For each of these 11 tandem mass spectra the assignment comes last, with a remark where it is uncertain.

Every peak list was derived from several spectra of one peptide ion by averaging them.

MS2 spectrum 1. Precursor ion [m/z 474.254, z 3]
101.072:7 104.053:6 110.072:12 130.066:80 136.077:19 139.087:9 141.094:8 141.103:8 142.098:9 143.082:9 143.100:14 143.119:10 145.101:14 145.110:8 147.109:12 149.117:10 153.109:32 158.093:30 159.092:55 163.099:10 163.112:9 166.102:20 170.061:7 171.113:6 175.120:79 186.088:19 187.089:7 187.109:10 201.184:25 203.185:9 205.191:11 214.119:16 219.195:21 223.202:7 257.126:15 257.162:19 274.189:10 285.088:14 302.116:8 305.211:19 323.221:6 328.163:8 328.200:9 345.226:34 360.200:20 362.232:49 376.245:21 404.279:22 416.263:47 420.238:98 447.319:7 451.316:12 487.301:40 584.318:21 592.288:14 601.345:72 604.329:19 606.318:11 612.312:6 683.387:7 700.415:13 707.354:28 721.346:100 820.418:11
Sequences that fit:
#1 [iTRAQ8plex]-DWDVNAAAVR | 0.99
Share of listed intensity explained: 56%
Marked peaks: 175.120 = y1+, 274.189 = y2+, 345.226 = y3+, 416.263 = y4+, 487.301 = y5+, 601.345 = y6+, 700.415 = y7+, 420.238 = b1+, 606.318 = b2+, 721.346 = b3+, 820.418 = b4+, 158.093 = y1-NH3+, 257.162 = y2-NH3+, 328.200 = y3-NH3+, 584.318 = y6-NH3+, 683.387 = y7-NH3+, 143.082 = internal AA, 143.119 = internal AV-CO, 171.113 = internal AV, 186.088 = internal NA, 214.119 = internal VN, 257.126 = internal NAA, 302.116 = internal WD, 328.163 = internal NAAA, 159.092 = imm W, 305.211 = intact tag, 187.089 = internal NA iso1

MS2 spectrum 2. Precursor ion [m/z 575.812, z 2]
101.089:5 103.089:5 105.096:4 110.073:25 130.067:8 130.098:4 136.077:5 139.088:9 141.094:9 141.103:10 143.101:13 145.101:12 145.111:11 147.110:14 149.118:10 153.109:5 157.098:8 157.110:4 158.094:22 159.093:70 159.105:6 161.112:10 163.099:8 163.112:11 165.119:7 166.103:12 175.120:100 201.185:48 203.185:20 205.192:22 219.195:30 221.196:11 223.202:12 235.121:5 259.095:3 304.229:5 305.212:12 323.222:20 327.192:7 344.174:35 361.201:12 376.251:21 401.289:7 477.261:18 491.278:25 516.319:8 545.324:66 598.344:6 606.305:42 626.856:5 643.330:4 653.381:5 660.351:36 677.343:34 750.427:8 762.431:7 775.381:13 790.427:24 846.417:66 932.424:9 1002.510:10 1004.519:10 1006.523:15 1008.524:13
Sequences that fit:
#1 [iTRAQ8plex]-ADDALWR | 0.99
Share of listed intensity explained: 48%
Marked peaks: 175.120 = y1+, 361.201 = y2+, 545.324 = y4+, 660.351 = y5+, 775.381 = y6+, 376.251 = b1+, 491.278 = b2+, 606.305 = b3+, 677.343 = b4+, 790.427 = b5+, 157.110 = y1-H2O+, 158.094 = y1-NH3+, 344.174 = y2-NH3+, 643.330 = y5-NH3+, 762.431 = a5+, 159.093 = imm W, 305.212 = intact tag

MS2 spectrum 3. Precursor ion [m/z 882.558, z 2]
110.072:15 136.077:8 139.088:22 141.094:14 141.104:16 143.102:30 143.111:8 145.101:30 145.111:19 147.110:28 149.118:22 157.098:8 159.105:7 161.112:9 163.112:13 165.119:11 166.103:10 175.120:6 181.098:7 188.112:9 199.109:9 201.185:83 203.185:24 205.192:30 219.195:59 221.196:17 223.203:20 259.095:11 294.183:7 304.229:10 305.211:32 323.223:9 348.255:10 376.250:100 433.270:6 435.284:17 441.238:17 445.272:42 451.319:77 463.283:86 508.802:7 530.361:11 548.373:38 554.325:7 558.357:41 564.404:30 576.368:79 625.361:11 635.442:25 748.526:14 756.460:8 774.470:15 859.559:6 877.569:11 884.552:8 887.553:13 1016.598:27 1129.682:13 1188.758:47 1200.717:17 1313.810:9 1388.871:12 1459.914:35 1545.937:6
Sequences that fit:
#1 [iTRAQ8plex]-ASLPTIELALK[iTRAQ8plex] | 0.99
Share of listed intensity explained: 57%
Marked peaks: 451.319 = y1+, 564.404 = y2+, 635.442 = y3+, 748.526 = y4+, 877.569 = y5+, 1188.758 = y8+, 1388.871 = y10+, 376.250 = b1+, 463.283 = b2+, 576.368 = b3+, 774.470 = b5+, 887.553 = b6+, 1016.598 = b7+, 1129.682 = b8+, 1200.717 = b9+, 1313.810 = b10+, 859.559 = y5-H2O+, 445.272 = b2-H2O+, 558.357 = b3-H2O+, 756.460 = b5-H2O+, 348.255 = a1+, 435.284 = a2+, 548.373 = a3+, 181.098 = internal PT-H2O, 199.109 = internal PT, 441.238 = internal PTIE, 554.325 = internal PTIEL, 625.361 = internal PTIELA, 305.211 = intact tag

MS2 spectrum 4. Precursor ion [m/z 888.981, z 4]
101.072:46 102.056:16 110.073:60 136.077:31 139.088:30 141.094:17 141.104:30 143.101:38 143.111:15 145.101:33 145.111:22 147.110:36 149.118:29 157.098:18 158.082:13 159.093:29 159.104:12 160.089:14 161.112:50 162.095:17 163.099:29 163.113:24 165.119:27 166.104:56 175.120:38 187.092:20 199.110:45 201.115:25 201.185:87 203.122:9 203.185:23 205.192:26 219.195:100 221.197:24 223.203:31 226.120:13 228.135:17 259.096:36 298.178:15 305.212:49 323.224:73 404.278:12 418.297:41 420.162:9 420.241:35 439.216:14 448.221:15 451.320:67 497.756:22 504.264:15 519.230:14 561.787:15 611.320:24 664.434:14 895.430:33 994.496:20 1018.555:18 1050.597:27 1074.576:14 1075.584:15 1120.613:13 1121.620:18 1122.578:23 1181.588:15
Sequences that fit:
#1 [iTRAQ8plex]-DTGSTEVQVALLTAQINHLQGHFAEHK[iTRAQ8plex] | 0.60
Marked peaks: 451.320 = y1+, 1074.576 = y16++, 420.241 = b1+, 895.430 = b6+, 994.496 = b7+, 1122.578 = b8+, 101.072 = imm Q, 102.056 = imm E, 110.073 = imm H, 305.212 = intact tag

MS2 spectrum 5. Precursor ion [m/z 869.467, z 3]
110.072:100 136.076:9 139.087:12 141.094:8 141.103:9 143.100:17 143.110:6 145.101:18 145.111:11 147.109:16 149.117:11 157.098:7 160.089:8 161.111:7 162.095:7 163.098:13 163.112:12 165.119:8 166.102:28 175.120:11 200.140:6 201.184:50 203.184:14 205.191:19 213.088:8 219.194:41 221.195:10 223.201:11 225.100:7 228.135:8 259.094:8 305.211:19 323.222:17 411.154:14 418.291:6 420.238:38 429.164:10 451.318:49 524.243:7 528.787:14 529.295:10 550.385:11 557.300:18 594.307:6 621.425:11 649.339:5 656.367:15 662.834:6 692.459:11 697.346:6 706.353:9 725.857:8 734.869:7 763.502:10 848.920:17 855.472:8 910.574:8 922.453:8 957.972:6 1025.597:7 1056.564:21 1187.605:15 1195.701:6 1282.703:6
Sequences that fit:
#1 [iTRAQ8plex]-DHVTLGEMHSGLDFAAAVK[iTRAQ8plex] | 0.99
Share of listed intensity explained: 49%
Marked peaks: 451.318 = y1+, 550.385 = y2+, 621.425 = y3+, 692.459 = y4+, 763.502 = y5+, 910.574 = y6+, 1025.597 = y7+, 1195.701 = y9+, 420.238 = b1+, 557.300 = b2+, 656.367 = b3+, 1056.564 = b7+, 528.787 = b7++, 1187.605 = b8+, 594.307 = b8++, 662.834 = b9++, 706.353 = b10++, 734.869 = b11++, 848.920 = b13++, 922.453 = b14++, 957.972 = b15++, 697.346 = b10-H2O++, 725.857 = b11-H2O++, 225.100 = internal HS, 110.072 = imm H, 305.211 = intact tag, 529.295 = b7++ iso1

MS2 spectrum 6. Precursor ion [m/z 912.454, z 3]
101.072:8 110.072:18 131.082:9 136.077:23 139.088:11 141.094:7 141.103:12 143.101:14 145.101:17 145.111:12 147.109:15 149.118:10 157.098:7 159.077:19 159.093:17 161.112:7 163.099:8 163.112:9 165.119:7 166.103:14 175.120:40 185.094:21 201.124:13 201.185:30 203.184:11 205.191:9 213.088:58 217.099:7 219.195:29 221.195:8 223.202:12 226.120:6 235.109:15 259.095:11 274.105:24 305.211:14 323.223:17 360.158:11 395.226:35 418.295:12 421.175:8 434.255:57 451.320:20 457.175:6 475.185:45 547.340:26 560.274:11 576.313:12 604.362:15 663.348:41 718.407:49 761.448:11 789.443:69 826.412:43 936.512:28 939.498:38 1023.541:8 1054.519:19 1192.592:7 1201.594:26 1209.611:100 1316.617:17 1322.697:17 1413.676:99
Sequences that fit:
#1 [iTRAQ8plex]-ELGNAFSADIPDFDLYSSNTVR | 0.99
Share of listed intensity explained: 71%
Marked peaks: 175.120 = y1+, 576.313 = y5+, 663.348 = y6+, 826.412 = y7+, 939.498 = y8+, 1054.519 = y9+, 1201.594 = y10+, 1316.617 = y11+, 1413.676 = y12+, 434.255 = b1+, 547.340 = b2+, 604.362 = b3+, 718.407 = b4+, 789.443 = b5+, 936.512 = b6+, 1023.541 = b7+, 1209.611 = b9+, 1322.697 = b10+, 1192.592 = b9-NH3+, 761.448 = a5+, 131.082 = internal SA-CO, 159.077 = internal SA, 185.094 = internal PD-CO, 201.124 = internal TV, 213.088 = internal PD, 217.099 = internal FS-H2O, 235.109 = internal FS, 274.105 = internal SAD, 360.158 = internal PDF, 421.175 = internal FSAD, 475.185 = internal PDFD, 136.077 = imm Y, 305.211 = intact tag

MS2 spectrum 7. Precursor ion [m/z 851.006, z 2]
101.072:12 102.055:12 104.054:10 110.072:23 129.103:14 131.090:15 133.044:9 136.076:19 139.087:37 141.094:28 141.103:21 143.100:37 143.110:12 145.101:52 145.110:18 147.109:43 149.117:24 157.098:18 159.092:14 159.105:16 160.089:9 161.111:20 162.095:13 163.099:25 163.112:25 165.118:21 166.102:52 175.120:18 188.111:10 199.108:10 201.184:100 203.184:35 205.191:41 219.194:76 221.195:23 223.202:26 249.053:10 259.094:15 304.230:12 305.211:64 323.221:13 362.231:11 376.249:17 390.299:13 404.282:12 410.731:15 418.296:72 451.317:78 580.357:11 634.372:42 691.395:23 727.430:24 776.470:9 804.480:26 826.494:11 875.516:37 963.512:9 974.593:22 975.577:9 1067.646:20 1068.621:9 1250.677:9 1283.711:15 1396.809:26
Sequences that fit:
#1 [iTRAQ8plex]-ITDGLAVFEK[iTRAQ8plex] | 0.99
Share of listed intensity explained: 30%
Marked peaks: 451.317 = y1+, 580.357 = y2+, 727.430 = y3+, 826.494 = y4+, 1067.646 = y7+, 1283.711 = y9+, 418.296 = b1+, 634.372 = b3+, 691.395 = b4+, 804.480 = b5+, 875.516 = b6+, 974.593 = b7+, 1250.677 = b9+, 390.299 = a1+, 102.055 = imm E, 305.211 = intact tag

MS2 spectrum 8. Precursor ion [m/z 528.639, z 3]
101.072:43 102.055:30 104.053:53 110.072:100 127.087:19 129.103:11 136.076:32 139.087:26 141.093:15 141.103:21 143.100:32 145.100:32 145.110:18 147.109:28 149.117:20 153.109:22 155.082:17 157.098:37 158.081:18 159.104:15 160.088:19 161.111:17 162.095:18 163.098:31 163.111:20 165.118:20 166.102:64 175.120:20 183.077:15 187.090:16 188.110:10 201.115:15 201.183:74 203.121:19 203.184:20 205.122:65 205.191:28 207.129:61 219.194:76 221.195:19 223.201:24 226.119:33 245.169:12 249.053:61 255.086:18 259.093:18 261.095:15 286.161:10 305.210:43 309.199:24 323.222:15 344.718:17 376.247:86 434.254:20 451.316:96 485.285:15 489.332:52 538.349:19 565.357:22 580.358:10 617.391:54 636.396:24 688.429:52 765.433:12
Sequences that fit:
#1 [iTRAQ8plex]-ALQAMEANK[iTRAQ8plex] | 0.99
Share of listed intensity explained: 29%
Marked peaks: 451.316 = y1+, 565.357 = y2+, 636.396 = y3+, 765.433 = y4+, 376.247 = b1+, 489.332 = b2+, 617.391 = b3+, 688.429 = b4+, 101.072 = imm Q, 102.055 = imm E, 104.053 = imm M, 305.210 = intact tag

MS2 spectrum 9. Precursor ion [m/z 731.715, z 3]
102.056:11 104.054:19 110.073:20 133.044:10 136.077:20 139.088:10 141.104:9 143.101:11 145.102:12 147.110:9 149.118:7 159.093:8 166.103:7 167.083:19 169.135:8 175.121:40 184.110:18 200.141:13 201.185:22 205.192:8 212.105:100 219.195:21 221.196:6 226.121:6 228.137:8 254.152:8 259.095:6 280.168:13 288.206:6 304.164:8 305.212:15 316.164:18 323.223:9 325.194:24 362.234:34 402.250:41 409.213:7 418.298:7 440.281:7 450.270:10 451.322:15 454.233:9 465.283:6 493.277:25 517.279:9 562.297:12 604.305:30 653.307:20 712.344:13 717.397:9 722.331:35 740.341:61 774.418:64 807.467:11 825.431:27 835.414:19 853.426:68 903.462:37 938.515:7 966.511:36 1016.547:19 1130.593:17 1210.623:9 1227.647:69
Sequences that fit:
#1 [iTRAQ8plex]-GMC[Carbamidomethyl]SLIPNLEGISDNIR | 0.99
Share of listed intensity explained: 74%
Marked peaks: 175.121 = y1+, 288.206 = y2+, 402.250 = y3+, 517.279 = y4+, 604.305 = y5+, 717.397 = y6+, 774.418 = y7+, 903.462 = y8+, 1016.547 = y9+, 1130.593 = y10+, 1227.647 = y11+, 362.234 = b1+, 493.277 = b2+, 653.307 = b3+, 740.341 = b4+, 853.426 = b5+, 966.511 = b6+, 1210.623 = y11-NH3+, 722.331 = b4-H2O+, 835.414 = b5-H2O+, 465.283 = a2+, 712.344 = a4+, 825.431 = a5+, 938.515 = a6+, 184.110 = internal PN-CO, 200.141 = internal NL-CO, 212.105 = internal PN, 228.137 = internal NL, 325.194 = internal IPN, 454.233 = internal PNLE, 102.056 = imm E, 104.054 = imm M, 133.044 = imm C(cam), 305.212 = intact tag

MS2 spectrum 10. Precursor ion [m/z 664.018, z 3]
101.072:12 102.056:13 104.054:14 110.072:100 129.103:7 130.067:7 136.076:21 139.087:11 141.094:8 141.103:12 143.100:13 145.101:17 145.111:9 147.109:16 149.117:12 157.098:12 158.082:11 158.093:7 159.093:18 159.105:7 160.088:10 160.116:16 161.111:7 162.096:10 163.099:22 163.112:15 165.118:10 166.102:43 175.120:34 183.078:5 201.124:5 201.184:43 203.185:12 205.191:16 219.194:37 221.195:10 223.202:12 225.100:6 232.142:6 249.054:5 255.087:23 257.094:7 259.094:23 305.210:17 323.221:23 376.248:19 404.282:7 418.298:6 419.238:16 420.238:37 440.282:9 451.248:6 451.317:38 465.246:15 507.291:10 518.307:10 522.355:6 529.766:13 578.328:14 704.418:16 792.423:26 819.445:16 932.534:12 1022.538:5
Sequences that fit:
#1 [iTRAQ8plex]-AMAVDHEIN[Deamidated]MVSLVR | 0.99
Share of listed intensity explained: 32%
Marked peaks: 175.120 = y1+, 704.418 = y6+, 819.445 = y7+, 932.534 = y8+, 376.248 = b1+, 507.291 = b2+, 578.328 = b3+, 792.423 = b5+, 465.246 = b6++, 529.766 = b7++, 158.093 = y1-NH3+, 102.056 = imm E, 104.054 = imm M, 110.072 = imm H, 305.210 = intact tag

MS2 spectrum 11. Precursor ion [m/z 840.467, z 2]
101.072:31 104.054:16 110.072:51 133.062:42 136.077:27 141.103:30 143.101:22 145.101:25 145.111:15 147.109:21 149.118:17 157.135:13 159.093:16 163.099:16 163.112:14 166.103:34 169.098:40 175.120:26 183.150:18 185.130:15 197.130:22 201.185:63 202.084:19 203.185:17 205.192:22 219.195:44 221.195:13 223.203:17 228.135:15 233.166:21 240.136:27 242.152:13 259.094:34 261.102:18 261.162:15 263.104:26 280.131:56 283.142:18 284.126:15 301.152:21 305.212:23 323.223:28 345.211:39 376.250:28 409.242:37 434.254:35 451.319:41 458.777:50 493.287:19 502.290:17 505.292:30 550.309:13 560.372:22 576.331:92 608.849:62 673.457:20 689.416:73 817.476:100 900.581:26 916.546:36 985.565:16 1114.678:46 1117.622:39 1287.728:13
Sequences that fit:
#1 [iTRAQ8plex]-EAAIQVSNVAIFN | 0.99
Share of listed intensity explained: 34%
Marked peaks: 133.062 = y1+, 280.131 = y2+, 434.254 = b1+, 505.292 = b2+, 576.331 = b3+, 689.416 = b4+, 817.476 = b5+, 916.546 = b6+, 1117.622 = b8+, 1287.728 = b10+, 263.104 = y2-NH3+, 985.565 = b7-H2O+, 283.142 = internal VSN-H2O, 301.152 = internal VSN, 101.072 = imm Q, 305.212 = intact tag

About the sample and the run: The sample was taken from Escherichia coli. Fragment ions were generated by HCD.